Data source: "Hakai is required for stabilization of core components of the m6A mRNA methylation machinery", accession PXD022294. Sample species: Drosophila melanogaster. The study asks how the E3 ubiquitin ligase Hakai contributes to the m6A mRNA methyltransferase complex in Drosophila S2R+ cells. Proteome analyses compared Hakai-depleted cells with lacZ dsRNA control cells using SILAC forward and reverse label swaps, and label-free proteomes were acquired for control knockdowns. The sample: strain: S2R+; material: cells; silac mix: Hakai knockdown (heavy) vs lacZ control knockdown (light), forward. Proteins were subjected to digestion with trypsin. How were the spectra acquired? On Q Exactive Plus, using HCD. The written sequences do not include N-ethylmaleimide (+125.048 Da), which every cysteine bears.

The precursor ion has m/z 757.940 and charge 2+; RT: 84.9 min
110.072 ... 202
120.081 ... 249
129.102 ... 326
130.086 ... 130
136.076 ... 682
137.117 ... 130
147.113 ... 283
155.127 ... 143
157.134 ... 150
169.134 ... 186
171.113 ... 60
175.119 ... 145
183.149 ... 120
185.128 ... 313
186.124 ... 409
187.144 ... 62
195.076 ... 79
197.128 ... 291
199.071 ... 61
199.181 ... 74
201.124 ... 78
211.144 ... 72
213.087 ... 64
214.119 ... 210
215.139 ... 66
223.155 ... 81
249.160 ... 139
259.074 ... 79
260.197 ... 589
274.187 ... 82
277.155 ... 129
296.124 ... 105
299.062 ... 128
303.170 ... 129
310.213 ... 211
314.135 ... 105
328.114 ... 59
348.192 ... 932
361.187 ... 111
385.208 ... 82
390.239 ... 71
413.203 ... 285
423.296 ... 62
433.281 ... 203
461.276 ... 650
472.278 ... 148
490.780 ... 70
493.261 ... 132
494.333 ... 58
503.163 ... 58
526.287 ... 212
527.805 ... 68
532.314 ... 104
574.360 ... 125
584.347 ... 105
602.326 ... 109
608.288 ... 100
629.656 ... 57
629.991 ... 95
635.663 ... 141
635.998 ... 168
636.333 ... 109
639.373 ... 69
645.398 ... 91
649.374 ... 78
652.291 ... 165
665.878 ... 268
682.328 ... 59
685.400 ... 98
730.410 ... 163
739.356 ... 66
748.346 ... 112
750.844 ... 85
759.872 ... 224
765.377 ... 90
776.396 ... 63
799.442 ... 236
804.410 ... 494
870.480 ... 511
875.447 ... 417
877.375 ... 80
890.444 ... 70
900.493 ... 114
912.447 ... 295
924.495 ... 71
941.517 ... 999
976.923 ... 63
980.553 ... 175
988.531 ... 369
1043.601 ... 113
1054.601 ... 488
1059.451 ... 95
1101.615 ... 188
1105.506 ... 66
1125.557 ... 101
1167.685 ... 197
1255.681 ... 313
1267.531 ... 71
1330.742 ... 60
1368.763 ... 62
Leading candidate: ALYLIAANGRPDIK (confidence 0.99)
Modified residues: none | Monoisotopic mass: 1513.8617 Da | Intensity explained: 48% | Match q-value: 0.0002 | Taxon: Drosophila melanogaster
Fragment ions:
147.113  y1+
260.197  y2+
472.278  y4+
685.400  y6+
799.442  y7+
870.480  y8+
941.517  y9+
1054.601  y10+
527.805  y10++
1167.685  y11+
584.347  y11++
1330.742  y12+
665.878  y12++
185.128  b2+
348.192  b3+
461.276  b4+
574.360  b5+
645.398  b6+
1043.601  b10+
1255.681  b12+
1368.763  b13+
129.102  y1-H2O+
130.086  y1-NH3+
924.495  y9-NH3+
157.134  a2+
433.281  a4+
213.087  PD internal
249.160  LY-CO internal
277.155  LY internal
390.239  LYL internal
136.076  imm(Y)